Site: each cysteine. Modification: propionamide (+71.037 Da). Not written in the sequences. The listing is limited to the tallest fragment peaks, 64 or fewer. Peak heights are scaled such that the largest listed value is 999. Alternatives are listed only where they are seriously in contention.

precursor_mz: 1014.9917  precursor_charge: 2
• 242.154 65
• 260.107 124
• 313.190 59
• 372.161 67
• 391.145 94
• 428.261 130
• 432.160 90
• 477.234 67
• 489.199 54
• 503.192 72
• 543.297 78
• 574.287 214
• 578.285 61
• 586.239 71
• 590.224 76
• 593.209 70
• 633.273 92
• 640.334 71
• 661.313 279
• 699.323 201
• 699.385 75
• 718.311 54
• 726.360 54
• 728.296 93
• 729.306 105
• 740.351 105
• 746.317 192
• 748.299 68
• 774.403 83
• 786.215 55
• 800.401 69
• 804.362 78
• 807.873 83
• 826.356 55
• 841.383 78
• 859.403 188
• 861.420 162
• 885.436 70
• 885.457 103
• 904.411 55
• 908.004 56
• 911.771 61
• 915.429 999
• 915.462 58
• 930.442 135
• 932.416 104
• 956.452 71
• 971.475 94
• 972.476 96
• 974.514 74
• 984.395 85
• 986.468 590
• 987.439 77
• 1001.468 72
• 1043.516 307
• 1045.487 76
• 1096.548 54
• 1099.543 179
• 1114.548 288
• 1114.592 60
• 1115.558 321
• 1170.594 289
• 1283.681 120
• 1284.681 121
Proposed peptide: GSGDVCGVLALAPGTNAGDGAR (prob. 90%)
Modifications: only the fixed ones | Monoisotopic mass: 2027.9695 Da | Mass error: -0.3 ppm | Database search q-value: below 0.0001 | Precursor neutral mass: 2027.969 Da | Order taken from the database: G1-C6, G7-V8, P13-R22
Ions assigned:
• 242.154 65 "unassigned"
• 260.107 124 "unassigned"
• 313.190 59 "unassigned"
• 372.161 67 "unassigned"
• 391.145 94 "unassigned"
• 428.261 130 "unassigned"
• 432.160 90 "unassigned"
• 477.234 67 "unassigned"
• 489.199 54 "unassigned"
• 503.192 72 "unassigned"
• 543.297 78 "unassigned"
• 574.287 214 "unassigned"
• 578.285 61 "unassigned"
• 586.239 71 "unassigned"
• 590.224 76 "b6"
• 593.209 70 "unassigned"
• 633.273 92 "unassigned"
• 640.334 71 "unassigned"
• 661.313 279 "unassigned"
• 699.323 201 "unassigned"
• 699.385 75 "unassigned"
• 718.311 54 "unassigned"
• 726.360 54 "unassigned"
• 728.296 93 "b8-H2O"
• 729.306 105 "unassigned"
• 740.351 105 "unassigned"
• 746.317 192 "b8"
• 748.299 68 "unassigned"
• 774.403 83 "unassigned"
• 786.215 55 "unassigned"
• 800.401 69 "unassigned"
• 804.362 78 "unassigned"
• 807.873 83 "unassigned"
• 826.356 55 "unassigned"
• 841.383 78 "b9-H2O"
• 859.403 188 "b9"
• 861.420 162 "unassigned"
• 885.436 70 "unassigned"
• 885.457 103 "unassigned"
• 904.411 55 "unassigned"
• 908.004 56 "unassigned"
• 911.771 61 "unassigned"
• 915.429 999 "y10"
• 915.462 58 "unassigned"
• 930.442 135 "b10"
• 932.416 104 "unassigned"
• 956.452 71 "unassigned"
• 971.475 94 "unassigned"
• 972.476 96 "unassigned"
• 974.514 74 "unassigned"
• 984.395 85 "unassigned"
• 986.468 590 "y11"
• 987.439 77 "unassigned"
• 1001.468 72 "unassigned"
• 1043.516 307 "b11"
• 1045.487 76 "unassigned"
• 1096.548 54 "b12-H2O"
• 1099.543 179 "y12"
• 1114.548 288 "b12"
• 1114.592 60 "unassigned"
• 1115.558 321 "b12 M+1"
• 1170.594 289 "y13"
• 1283.681 120 "y14"
• 1284.681 121 "y14 M+1"
Likely co-fragmented peptide: AGLAPETTETPAGASETAQATDLSLSPGGESK, charge 3, m/z 1015.49; its peaks: b4 313.190, y5 477.234, y6 574.287, b7 640.334, y7 661.313, y8 774.403, b10 971.475, y10 974.514

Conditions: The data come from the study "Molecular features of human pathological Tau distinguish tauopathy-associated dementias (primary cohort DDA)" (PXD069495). The sample was obtained from Homo sapiens. Proteins were subjected to digestion with trypsin. The mass spectrometer was timsTOF Pro.